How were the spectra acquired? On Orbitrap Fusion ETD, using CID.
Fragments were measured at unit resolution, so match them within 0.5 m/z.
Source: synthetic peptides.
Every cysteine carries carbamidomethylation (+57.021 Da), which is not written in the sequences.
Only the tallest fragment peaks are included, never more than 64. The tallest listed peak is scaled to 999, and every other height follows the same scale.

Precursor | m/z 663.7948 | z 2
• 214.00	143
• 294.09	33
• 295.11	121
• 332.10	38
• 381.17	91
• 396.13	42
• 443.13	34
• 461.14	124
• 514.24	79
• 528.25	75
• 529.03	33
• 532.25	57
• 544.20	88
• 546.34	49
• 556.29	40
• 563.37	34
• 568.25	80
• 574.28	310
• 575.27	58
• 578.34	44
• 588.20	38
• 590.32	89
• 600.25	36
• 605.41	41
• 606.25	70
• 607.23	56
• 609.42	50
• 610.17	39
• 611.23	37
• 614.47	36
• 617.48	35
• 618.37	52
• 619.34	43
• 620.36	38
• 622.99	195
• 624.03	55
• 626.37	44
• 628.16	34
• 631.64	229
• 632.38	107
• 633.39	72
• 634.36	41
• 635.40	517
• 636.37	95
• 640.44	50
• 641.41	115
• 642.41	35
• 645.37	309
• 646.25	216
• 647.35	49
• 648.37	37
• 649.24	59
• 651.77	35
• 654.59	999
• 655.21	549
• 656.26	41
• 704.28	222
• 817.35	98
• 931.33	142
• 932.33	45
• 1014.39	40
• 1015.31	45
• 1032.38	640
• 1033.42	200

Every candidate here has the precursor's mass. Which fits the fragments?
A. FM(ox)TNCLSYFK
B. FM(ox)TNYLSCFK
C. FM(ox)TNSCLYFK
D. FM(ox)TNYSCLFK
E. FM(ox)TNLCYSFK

E, FM(ox)TNLCYSFK. Matches (b and y ions) = 9 for A, 9 for B, 8 for C, 9 for D and 11 for E.

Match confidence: 99%
Ions assigned: 654.59 -> p-H2O(2+), 1032.38 -> y(8), 704.28 -> y(5), 1033.42 -> b(8), 931.33 -> y(7), 295.11 -> b(2), 817.35 -> y(6), 381.17 -> y(3), 590.32 -> y(9)(2+), 544.20 -> y(4), 606.25 -> b(5)-NH3, 932.33 -> y(7)+i, 396.13 -> b(3), 1014.39 -> y(8)-H2O, 294.09 -> y(2)